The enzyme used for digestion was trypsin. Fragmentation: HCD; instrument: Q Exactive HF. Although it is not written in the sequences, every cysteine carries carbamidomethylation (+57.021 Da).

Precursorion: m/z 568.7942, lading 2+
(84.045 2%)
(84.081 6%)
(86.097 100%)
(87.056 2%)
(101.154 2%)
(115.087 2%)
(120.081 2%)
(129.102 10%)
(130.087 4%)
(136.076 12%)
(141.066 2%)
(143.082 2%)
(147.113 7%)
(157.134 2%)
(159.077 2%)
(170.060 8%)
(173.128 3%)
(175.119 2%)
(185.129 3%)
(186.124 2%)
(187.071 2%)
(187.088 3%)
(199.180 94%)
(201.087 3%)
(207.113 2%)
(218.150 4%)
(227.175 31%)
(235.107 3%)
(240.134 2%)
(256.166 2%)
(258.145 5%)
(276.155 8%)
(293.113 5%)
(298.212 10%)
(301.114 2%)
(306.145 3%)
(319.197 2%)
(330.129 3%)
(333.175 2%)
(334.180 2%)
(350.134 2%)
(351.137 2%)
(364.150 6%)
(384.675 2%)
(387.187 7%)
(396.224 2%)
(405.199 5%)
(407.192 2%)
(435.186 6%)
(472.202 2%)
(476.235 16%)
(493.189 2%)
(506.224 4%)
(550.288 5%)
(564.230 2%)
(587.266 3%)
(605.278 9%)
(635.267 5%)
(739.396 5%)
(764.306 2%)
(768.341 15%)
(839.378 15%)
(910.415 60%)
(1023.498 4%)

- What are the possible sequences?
  LIAAYEAEEK
Certainty: 99%
Alternative assignments: none

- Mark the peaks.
  y_1: 147.113
y_2: 276.155
y_3: 405.199
y_4: 476.235
y_5: 605.278
y_6: 768.341
y_6(2+): 384.675
y_7: 839.378
y_8: 910.415
y_9: 1023.498
b_2: 227.175
b_3: 298.212
y_1-18: 129.102
y_1-17: 130.087
y_2-18: 258.145
y_3-18: 387.187
y_5-18: 587.266
a_2: 199.180
int(AA-28): 115.087
int(AA): 143.082
int(IA-28): 157.134
int(IA): 185.129
int(EA): 201.087
int(AY-28): 207.113
int(AY): 235.107
int(IAA): 256.166
int(YE): 293.113
int(AAY): 306.145
int(EAE): 330.129
int(AYE): 364.150
int(AAYE): 435.186
imm(E-18): 84.045
imm(K-17): 84.081
imm(L/I): 86.097
imm(Y): 136.076